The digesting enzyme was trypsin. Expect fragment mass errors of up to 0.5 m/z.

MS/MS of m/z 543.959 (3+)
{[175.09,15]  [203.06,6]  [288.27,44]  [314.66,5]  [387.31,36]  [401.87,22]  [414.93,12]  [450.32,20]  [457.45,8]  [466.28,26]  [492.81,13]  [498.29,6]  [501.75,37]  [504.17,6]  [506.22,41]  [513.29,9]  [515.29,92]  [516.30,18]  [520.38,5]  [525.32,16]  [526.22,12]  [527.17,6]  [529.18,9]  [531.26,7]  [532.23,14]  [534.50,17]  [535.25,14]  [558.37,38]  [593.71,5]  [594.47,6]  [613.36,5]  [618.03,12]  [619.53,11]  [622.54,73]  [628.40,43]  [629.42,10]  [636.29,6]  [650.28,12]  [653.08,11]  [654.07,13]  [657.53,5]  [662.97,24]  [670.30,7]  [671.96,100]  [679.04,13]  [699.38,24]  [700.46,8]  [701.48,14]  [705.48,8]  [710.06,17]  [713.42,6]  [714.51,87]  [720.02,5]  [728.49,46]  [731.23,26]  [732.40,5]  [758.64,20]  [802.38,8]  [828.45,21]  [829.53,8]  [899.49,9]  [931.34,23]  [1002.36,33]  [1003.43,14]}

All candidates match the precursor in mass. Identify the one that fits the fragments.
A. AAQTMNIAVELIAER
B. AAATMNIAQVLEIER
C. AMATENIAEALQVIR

C
Ion matches (b and y): 5 for A, 2 for B and 20 for C.

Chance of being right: 99%
Assignments: 175.09 y1; 203.06 b2; 288.27 y2; 314.66 y5++; 387.31 y3; 401.87 b8++; 414.93 y7++; 450.32 y8++; 466.28 b9++; 492.81 b10-H2O++; 501.75 b10++; 504.17 b5; 515.29 y4; 516.30 y4 iso1; 558.37 b11++; 613.36 b12-H2O++; 622.54 b12++; 628.40 y5; 629.42 y5 iso1; 662.97 b13-H2O++; 671.96 b13++; 679.04 y12++; 699.38 y6; 700.46 y6 iso1; 705.48 y13-H2O++; 714.51 y13++; 728.49 b14++; 731.23 b7; 732.40 b7 iso1; 802.38 b8; 828.45 y7; 829.53 y7 iso1; 899.49 y8; 931.34 b9; 1002.36 b10; 1003.43 b10 iso1